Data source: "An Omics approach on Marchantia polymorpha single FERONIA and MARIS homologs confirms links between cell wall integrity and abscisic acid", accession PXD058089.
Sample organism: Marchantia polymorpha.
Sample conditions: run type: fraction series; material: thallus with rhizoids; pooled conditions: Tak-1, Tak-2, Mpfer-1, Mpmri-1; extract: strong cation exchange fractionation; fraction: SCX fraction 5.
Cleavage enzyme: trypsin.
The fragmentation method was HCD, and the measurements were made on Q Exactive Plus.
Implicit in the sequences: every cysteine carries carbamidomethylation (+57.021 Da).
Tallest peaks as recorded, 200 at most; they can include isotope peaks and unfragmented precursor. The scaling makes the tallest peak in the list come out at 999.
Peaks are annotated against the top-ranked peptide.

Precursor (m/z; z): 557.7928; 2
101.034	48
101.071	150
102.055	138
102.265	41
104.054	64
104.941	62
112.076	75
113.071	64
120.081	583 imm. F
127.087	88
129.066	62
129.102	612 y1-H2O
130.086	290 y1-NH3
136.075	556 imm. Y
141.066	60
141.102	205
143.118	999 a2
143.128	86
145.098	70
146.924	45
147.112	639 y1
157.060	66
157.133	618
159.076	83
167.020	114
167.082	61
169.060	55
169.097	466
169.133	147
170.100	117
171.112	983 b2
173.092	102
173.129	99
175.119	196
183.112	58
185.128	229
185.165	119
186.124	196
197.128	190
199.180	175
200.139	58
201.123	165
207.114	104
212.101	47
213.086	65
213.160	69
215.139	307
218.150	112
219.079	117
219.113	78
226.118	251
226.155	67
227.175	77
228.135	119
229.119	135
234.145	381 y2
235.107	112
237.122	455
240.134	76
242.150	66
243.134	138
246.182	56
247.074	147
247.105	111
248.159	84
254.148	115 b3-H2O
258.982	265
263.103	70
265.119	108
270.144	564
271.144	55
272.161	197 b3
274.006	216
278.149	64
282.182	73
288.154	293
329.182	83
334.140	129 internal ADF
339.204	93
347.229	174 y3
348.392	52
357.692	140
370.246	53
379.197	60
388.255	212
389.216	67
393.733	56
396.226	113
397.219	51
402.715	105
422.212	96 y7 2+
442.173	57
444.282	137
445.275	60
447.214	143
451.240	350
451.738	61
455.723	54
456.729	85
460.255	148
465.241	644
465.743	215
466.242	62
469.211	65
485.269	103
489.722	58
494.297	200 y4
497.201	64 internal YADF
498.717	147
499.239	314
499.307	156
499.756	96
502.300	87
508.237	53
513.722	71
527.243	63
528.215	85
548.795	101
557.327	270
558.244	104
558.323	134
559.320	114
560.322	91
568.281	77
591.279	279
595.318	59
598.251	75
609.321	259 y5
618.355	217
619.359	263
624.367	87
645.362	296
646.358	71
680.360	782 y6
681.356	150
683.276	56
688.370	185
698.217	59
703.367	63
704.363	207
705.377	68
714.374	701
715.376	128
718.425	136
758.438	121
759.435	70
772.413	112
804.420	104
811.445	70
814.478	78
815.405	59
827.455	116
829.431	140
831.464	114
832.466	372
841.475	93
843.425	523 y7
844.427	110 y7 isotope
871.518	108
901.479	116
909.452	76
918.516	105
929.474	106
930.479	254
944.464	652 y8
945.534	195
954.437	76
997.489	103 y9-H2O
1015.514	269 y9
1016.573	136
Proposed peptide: VATYADFISK
Assignment confidence: confident
PTMs: none
Formula: C52H79N11O16
Monoisotopic mass: 1113.5706 Da
Precursor error: +0.4 ppm
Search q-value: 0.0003
Source protein: 1,4-alpha-glucan branching enzyme (Mp_3g21170, A0AAF6B356)
Residues: 528-537
Species: Marchantia polymorpha
Order not fixed by the main ion series: none